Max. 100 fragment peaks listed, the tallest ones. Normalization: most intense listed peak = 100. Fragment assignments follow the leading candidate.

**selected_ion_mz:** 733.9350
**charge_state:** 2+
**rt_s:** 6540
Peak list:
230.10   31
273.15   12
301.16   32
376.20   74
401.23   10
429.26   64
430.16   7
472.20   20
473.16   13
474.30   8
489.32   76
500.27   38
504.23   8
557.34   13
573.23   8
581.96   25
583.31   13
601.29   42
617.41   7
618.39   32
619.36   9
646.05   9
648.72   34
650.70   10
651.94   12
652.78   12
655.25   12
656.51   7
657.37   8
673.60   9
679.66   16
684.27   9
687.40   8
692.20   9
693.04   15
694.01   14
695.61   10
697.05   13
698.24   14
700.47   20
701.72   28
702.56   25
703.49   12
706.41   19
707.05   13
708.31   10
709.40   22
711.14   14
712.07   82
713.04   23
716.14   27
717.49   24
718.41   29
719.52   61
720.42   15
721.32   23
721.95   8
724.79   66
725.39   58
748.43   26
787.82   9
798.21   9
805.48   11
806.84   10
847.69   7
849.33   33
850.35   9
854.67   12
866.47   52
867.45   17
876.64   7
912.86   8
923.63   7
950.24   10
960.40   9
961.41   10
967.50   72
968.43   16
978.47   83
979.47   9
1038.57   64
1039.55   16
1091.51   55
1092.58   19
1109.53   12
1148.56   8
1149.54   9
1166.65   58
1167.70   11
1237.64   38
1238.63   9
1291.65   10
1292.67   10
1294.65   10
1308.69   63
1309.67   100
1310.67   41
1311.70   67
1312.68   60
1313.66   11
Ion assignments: 273.15 = a1; 301.16 = b1; 376.20 = y1; 401.23 = a2; 429.26 = b2; 430.16 = b2 13C; 472.20 = a3 or y2-NH3; 489.32 = y2; 500.27 = b3; 573.23 = a4; 583.31 = b4-H2O; 601.29 = b4; 618.39 = y3; 619.36 = y3 13C; 719.52 = y4; 720.42 = y4 13C; 724.79 = precursor-H2O^2+; 748.43 = b5; 849.33 = b6; 850.35 = b6 13C; 866.47 = y5; 867.45 = y5 13C; 960.40 = b7-H2O; 961.41 = b7-NH3; 967.50 = y6; 968.43 = y6 13C; 978.47 = b7; 979.47 = b7 13C; 1038.57 = y7; 1039.55 = y7 13C; 1091.51 = b8; 1092.58 = b8 13C; 1148.56 = y8-H2O; 1166.65 = y8; 1167.70 = y8 13C
Best match: [+229.1629]-AQATFTEIK[+229.1629] 0.99
Modified residues: a TMT 6/10/11-plex tag on the N-terminus and a TMT 6/10/11-plex tag on K9
Molecular formula: C61[13C]8H113N13[15N]2O19
Calculated mass: 1465.8546 Da
Matched intensity: 47%
Bonds covered: 8 of 8
Taxon: Mus musculus
Measured neutral mass: 1465.855 Da

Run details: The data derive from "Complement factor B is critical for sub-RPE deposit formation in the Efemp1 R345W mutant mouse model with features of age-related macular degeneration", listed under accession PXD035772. The sample under study is from Mus musculus. Protein cleavage by trypsin. Instrument = Orbitrap Fusion Lumos; fragmentation = CID. Low-resolution MS/MS; allow 0.5 m/z on fragment masses.